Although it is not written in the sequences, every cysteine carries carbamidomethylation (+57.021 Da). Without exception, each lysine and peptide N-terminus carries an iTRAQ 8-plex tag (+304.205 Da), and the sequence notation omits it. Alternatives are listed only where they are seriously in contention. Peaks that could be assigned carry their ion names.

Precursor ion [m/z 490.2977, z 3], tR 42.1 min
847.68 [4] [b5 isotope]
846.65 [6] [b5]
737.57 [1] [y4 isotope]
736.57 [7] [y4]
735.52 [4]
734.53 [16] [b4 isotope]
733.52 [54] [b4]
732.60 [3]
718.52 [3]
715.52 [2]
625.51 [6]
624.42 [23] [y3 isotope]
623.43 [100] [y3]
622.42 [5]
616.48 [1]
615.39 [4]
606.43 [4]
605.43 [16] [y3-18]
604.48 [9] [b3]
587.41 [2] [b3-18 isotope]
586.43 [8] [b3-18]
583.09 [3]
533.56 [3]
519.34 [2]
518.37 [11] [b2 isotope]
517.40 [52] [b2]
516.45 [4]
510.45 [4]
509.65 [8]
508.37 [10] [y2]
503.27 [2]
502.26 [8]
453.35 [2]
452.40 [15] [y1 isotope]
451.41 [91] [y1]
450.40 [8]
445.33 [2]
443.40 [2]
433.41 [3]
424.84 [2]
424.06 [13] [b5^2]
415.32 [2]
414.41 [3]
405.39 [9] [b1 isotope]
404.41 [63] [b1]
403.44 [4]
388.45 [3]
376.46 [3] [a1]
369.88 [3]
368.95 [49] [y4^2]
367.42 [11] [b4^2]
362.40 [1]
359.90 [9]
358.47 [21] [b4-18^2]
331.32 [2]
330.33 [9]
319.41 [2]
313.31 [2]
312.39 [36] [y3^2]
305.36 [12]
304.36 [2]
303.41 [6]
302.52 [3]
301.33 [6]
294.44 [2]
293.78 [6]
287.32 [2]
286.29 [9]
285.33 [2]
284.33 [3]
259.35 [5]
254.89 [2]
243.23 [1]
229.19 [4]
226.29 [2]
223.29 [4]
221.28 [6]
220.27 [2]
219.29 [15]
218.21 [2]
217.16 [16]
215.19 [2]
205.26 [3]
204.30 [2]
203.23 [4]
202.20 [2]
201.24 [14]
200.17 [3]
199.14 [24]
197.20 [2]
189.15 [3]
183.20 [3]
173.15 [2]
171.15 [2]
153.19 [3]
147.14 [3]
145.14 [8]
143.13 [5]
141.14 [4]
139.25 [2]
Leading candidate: VISELN(deam)GK
ID confidence: 99%
Modifications: deamidation on N6
Elemental formula: C51[13C]14H113N15[15N]2O20
Monoisotopic mass: 1467.8758 Da
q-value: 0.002
Observed mass: 1467.871 Da
Order not shown by the fragments: none

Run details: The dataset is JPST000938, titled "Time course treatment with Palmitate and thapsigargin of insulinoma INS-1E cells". This sample is of Rattus rattus origin. Recorded for this sample: material: INS-1E insulinoma cells; strain: INS-1E. Digest: trypsin. Mass spectrometer: LTQ Orbitrap Velos. Fragmentation method: CID. Fragment tolerance: 0.5 m/z.